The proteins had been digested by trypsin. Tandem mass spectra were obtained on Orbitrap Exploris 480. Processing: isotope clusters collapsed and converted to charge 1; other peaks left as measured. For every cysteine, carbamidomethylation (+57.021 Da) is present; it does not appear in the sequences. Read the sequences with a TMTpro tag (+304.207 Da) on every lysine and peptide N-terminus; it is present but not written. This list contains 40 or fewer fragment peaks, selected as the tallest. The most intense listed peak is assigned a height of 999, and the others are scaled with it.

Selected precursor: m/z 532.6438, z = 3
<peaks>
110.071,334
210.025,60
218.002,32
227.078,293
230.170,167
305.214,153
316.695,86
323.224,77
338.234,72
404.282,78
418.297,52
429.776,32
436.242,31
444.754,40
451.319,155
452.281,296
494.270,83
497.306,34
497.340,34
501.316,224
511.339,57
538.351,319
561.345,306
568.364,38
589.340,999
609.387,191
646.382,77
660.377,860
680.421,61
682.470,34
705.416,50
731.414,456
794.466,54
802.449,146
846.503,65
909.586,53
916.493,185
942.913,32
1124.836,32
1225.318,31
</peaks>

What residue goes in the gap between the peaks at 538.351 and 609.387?
Measured gap 71.036 versus residue mass 71.037: a match to alanine (A).

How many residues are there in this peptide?
A total of 10 residues.

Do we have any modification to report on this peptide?
The answer is no.

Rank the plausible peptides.
FHAAANAASK
ID confidence: 0.99

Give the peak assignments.
589.340  b2
660.377  b3
731.414  b4
110.071  imm(H)
538.351  y2
561.345  a2
452.281  b1
609.387  y3
916.493  b6
451.319  y1
305.214  intact tag
802.449  b5
494.270  b7^2
680.421  y4
794.466  y5

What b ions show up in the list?
b1, b2, b3, b4, b5, b6 and b7.